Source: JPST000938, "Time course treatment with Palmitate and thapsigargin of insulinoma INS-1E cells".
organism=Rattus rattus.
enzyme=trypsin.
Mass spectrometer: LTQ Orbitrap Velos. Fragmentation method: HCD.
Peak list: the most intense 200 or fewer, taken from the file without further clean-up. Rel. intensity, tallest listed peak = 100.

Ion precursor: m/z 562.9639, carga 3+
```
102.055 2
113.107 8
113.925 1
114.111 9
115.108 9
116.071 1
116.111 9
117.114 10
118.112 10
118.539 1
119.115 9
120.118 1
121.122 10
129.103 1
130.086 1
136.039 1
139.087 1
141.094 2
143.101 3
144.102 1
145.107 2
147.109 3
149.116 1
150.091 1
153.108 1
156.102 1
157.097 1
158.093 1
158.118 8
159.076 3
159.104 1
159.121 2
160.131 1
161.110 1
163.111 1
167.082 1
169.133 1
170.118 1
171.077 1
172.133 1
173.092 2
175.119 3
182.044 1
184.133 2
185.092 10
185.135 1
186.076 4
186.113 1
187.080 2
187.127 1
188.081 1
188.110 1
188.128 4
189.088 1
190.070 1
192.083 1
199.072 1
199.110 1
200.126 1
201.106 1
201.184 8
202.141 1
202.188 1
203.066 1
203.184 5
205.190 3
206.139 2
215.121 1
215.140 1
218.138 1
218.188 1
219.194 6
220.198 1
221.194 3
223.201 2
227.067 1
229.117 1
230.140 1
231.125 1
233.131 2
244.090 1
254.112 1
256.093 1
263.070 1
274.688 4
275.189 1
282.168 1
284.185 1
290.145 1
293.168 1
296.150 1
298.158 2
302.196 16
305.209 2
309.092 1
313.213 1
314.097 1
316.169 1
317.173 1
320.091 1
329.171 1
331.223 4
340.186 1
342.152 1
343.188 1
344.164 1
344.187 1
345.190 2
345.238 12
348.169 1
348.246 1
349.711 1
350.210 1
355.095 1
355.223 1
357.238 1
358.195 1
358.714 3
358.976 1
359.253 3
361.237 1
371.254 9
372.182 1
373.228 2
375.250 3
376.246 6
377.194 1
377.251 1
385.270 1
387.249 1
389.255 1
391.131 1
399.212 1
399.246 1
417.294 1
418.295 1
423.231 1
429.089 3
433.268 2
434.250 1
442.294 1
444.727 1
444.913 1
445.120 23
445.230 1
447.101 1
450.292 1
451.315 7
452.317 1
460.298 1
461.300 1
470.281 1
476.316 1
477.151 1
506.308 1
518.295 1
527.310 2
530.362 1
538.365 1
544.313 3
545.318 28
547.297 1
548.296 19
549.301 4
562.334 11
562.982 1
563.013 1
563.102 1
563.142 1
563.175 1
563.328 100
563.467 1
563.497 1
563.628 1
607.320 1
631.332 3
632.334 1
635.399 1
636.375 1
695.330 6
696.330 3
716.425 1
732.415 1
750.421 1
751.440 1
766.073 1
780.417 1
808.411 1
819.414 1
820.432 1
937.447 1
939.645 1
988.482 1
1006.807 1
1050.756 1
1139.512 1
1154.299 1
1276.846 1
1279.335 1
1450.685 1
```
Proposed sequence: [+304.2054]-AGDM[+15.9949]LEDSPK[+304.2054]
Confidence in the match: 99%
Modifications: an iTRAQ 8-plex tag on the N-terminus, oxidation on M4 and an iTRAQ 8-plex tag on K10; Formula: C57[13C]14H119N17[15N]2O25S; Matched intensity: 27%; Cleavages seen: 9 of 9; Protein match: Hepatoma-derived growth factor (Hdgf, Q8VHK7); Protein positions: 158-167; Neutral mass: 1685.870 Da
Peak assignments: 451.315 [y1]; 274.688 [y2(2+)]; 635.399 [y3]; 750.421 [y4]; 376.246 [b1]; 433.268 [b2]; 548.296 [b3]; 695.330 [b4]; 808.411 [b5]; 937.447 [b6]; 1139.512 [b8]; 530.362 [y2-H2O]; 732.415 [y4-H2O]; 631.332 [b4-CH4SO]; 988.482 [b7-CH4SO]; 780.417 [a5]; 102.055 [imm(E)]; 305.209 [intact tag]; 113.107 [tag reporter]; 114.111 [tag reporter]; 115.108 [tag reporter]; 116.111 [tag reporter]; 117.114 [tag reporter]; 118.112 [tag reporter]; 119.115 [tag reporter]; 120.118 [tag reporter]; 121.122 [tag reporter]; 275.189 [y2(2+) isotope]; 377.251 [b1 isotope]; 452.317 [y1 isotope]; 549.301 [b3 isotope]; 632.334 [b4-CH4SO isotope]; 696.330 [b4 isotope]